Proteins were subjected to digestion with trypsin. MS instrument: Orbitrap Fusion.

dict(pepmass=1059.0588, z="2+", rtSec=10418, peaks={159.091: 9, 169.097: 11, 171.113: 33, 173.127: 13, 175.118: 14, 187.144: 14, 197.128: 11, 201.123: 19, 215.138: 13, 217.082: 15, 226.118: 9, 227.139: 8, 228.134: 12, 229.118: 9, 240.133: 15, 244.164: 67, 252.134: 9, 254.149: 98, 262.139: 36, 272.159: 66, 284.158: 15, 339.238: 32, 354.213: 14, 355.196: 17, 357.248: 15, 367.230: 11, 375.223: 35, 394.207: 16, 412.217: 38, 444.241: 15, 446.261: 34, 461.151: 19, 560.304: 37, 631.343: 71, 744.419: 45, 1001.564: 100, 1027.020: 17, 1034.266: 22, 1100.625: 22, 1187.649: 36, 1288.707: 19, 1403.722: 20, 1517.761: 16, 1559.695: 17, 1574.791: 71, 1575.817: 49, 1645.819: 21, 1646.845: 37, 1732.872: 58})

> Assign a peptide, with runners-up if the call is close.
  VATISAGNDTSVGSLIANAIDK: 99%

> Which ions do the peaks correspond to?
171.113 = b2, 173.127 = IS-CO internal, 187.144 = TI-CO internal, 197.128 = TI-H2O internal, 201.123 = IS internal, 215.138 = TI internal, 217.082 = DT internal, 229.118 = ID internal, 244.164 = a3, 254.149 = b3-H2O, 262.139 = y2, 272.159 = b3, 367.230 = b4-H2O, 375.223 = y3, 446.261 = y4, 560.304 = y5, 631.343 = y6, 744.419 = y7, 1001.564 = y10, 1100.625 = y11, 1187.649 = y12, 1288.707 = y13, 1403.722 = y14, 1517.761 = y15, 1574.791 = y16, 1645.819 = y17, 1732.872 = y18

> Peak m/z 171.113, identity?
The ion b2 accounts for m/z 171.113: the first 2 residues (VA), charge 1+.